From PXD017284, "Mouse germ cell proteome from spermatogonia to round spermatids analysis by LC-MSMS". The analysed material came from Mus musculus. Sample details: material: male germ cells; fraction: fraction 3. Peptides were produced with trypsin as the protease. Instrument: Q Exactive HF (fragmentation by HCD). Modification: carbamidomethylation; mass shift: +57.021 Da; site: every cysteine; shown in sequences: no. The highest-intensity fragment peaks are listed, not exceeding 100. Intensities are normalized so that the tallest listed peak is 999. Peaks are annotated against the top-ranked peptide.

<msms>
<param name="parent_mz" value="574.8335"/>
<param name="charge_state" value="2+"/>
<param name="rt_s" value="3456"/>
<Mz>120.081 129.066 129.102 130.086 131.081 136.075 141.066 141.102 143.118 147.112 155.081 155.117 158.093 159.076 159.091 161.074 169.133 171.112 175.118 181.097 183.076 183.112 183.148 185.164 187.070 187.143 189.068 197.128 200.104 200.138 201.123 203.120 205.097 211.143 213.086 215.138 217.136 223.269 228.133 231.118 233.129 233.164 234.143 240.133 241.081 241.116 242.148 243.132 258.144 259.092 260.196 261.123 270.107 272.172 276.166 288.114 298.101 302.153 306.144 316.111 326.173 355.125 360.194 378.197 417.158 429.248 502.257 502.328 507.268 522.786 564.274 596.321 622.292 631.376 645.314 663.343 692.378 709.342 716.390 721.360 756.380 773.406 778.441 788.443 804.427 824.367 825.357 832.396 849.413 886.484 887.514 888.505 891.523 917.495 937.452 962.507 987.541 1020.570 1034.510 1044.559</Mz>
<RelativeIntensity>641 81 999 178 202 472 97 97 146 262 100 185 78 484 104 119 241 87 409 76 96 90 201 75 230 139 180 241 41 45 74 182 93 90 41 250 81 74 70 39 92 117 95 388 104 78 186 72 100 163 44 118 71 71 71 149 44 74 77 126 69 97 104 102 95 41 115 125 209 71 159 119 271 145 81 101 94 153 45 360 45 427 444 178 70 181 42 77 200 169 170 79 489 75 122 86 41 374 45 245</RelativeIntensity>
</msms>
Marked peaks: 175.12 = y1+, 502.33 = y4+, 631.38 = y5+, 778.44 = y6+, 891.52 = y7+, 1020.57 = y8+, 258.14 = b2+, 158.09 = y1-NH3+, 240.13 = b2-H2O+, 241.12 = b2-NH3+, 120.08 = F immonium
Best candidate: KEIFETLIR [0.99]
Precursor mass error: -6.7 ppm | Share of listed intensity explained: 21% | Measured neutral mass: 1147.652 Da | Residues whose order the peaks leave open: T6-I8
Probably mixed in: TGEEIFGTIGMRPNAK (3+, m/z 574.29): 147.11 = y1+, 159.08 = b2+, 417.16 = b4+, 773.41 = y7+, 886.48 = y8+, 987.54 = y9+, 1044.56 = y10+